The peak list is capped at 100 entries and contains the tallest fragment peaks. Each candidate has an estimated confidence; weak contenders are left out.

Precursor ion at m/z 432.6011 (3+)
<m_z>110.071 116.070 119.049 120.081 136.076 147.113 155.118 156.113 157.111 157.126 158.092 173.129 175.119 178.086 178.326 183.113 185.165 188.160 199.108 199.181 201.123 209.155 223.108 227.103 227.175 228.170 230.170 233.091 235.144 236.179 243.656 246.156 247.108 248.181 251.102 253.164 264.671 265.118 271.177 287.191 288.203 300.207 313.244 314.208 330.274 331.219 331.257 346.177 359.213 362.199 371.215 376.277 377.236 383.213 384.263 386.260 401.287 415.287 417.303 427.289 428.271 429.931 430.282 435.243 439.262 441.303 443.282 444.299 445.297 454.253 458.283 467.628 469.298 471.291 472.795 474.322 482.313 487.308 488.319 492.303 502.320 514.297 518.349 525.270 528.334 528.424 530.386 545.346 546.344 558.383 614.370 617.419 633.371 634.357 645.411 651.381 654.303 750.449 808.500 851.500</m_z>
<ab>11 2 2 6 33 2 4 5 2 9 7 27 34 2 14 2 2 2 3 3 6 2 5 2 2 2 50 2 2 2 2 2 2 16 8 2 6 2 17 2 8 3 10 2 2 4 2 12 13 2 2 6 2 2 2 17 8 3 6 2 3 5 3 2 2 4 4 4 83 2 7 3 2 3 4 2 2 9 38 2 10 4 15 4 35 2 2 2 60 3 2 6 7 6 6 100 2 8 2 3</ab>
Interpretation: SK(+229.16)TVYSILR [confident, 99%]
Modified residues: a TMT 6/10/11-plex tag on K2 | Molecular formula: C56[13C]4H103N14[15N]O16 | Calculated mass: 1294.7812 Da | Error: +0.2 ppm | Matched intensity: 70% | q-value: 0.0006 | Source protein: Eukaryotic translation initiation factor 2 subunit 1 (EIF2S1, P05198) | Residues: 105-113 | Protein's organism: Homo sapiens | Precursor neutral mass: 1294.781 Da
Peak identities:
175.119,y1
288.203,y2
401.287,y3
488.319,y4
651.381,y5
750.449,y6
851.500,y7
445.297,b2
546.344,b3
645.411,b4
158.092,y1-NH3
271.177,y2-NH3
384.263,y3-NH3
471.291,y4-NH3
633.371,y5-H2O
634.357,y5-NH3
427.289,b2-H2O
428.271,b2-NH3
528.334,b3-H2O
264.671,b3-H2O^2+
314.208,b4-H2O^2+
417.303,a2
518.349,a3
617.419,a4
173.129,int(TV-CO)
183.113,int(TV-H2O)
199.181,int(IL-CO)
201.123,int(TV)
223.108,int(YS-CO)
227.175,int(IL)
233.091,int(YS-H2O)
251.102,int(YS)
558.383,int(K(+229.16)TV)
136.076,imm Y
230.170,cleaved tag

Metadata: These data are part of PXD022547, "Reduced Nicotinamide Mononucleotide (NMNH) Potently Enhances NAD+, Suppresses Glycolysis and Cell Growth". The material is from Homo sapiens. Experimental condition: material: cultured cells. Enzymatic digestion was performed using trypsin. The measurements used Orbitrap Fusion Lumos as the mass spectrometer and HCD for fragmentation.